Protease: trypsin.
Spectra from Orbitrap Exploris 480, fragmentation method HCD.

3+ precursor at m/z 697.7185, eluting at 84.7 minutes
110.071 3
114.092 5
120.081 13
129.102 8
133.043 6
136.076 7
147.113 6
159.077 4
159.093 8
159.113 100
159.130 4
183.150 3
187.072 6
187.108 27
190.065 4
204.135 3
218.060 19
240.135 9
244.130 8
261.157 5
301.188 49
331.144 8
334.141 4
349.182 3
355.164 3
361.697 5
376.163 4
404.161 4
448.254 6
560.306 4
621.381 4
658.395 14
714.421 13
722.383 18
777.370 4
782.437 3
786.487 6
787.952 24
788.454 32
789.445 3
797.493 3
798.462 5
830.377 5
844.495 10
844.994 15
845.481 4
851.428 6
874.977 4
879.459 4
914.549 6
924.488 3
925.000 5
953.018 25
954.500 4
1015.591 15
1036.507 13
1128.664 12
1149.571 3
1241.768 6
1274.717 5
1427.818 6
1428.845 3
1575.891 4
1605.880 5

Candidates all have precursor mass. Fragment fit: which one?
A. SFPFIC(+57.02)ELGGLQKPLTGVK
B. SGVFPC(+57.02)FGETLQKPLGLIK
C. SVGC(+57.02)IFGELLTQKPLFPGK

(C)
Tally of matched b and y ions: 1 for A, 2 for B and 18 for C.

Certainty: confident
Peak annotations: 147.11 -> y1+, 204.14 -> y2+, 301.19 -> y3+, 448.25 -> y4+, 658.40 -> y6+, 786.49 -> y7+, 914.55 -> y8+, 1015.59 -> y9+, 1241.77 -> y11+, 621.38 -> y11++, 1427.82 -> y13+, 714.42 -> y13++, 787.95 -> y14++, 844.50 -> y15++, 953.02 -> y17++, 187.11 -> b2+, 244.13 -> b3+, 404.16 -> b4+, 129.10 -> y1-H2O+, 159.11 -> a2+, 376.16 -> a4+, 159.08 -> internal-GE-CO, 187.07 -> internal-GE, 190.07 -> internal-GC(+57.02)-CO, 218.06 -> internal-GC(+57.02), 331.14 -> internal-GC(+57.02)I, 334.14 -> internal-FGE, 120.08 -> immonium F, 133.04 -> immonium C(cam), 788.45 -> y14++ isotope, 844.99 -> y15++ isotope